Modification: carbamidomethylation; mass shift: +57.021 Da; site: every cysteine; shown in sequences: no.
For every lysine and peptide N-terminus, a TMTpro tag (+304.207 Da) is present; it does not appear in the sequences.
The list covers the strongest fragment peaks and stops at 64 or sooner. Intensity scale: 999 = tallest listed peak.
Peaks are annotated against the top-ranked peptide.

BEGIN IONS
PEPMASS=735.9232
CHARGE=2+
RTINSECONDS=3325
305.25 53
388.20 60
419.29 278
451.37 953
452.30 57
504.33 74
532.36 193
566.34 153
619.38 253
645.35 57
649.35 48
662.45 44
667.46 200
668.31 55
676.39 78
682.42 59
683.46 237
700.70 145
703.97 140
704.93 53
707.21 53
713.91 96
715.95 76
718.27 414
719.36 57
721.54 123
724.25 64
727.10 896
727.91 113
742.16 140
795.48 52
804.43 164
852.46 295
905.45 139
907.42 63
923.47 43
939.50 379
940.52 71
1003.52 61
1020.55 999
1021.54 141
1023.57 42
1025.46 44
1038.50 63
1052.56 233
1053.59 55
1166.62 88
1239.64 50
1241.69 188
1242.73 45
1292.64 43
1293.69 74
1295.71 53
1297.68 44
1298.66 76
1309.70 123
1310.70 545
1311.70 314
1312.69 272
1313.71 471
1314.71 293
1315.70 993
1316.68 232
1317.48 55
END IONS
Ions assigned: y1 +K at 451.37, y2 +D at 566.34, y3 +T at 667.46, y4 +Q at 795.48, y5 +G at 852.46, y6 +S at 939.50, y7 +L at 1052.56, b1 +N at 419.29, b2 +L at 532.36, b3 +S at 619.38, b4 +G at 676.39, b5 +Q at 804.43, b6 +T at 905.45, b7 +D at 1020.55, y3-H2O at 649.35, b7-NH3 at 1003.52, a2 at 504.33, precursor-H2O^2+ at 727.10, y1 isotope at 452.30, y3 isotope at 668.31, y6 isotope at 940.52, b7 isotope at 1021.54, y7 isotope at 1053.59
Leading candidate: NLSGQTDK
Probability: 0.99
Close rivals: n/a
Modified residues: only the fixed ones | Calculated monoisotopic mass: 1469.8335 Da | Mass error: -1.1 ppm | Intensity explained: 48% | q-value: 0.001 | From protein: Alpha-2-macroglobulin-like protein 1 (A2ML1, A8K2U0) | Residues: 281-288 | Measured neutral mass: 1469.832 Da | Order not fixed by the main ion series: none

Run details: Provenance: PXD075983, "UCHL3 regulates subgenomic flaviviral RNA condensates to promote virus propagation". Organism(s): Homo sapiens. Conditions of this sample: strain: HEK293; material: streptavidin pulldown of cell lysate; extract: biotinylated proteins (BASU proximity labelling, streptavidin enrichment); mixed conditions: ZIKV sfRNA-BoxB or control RNA motif, Zika virus or mock infection. Enzyme: trypsin. Instrument: Q Exactive HF (fragmentation by CID). Fragments were measured at unit resolution, so match them within 0.5 m/z.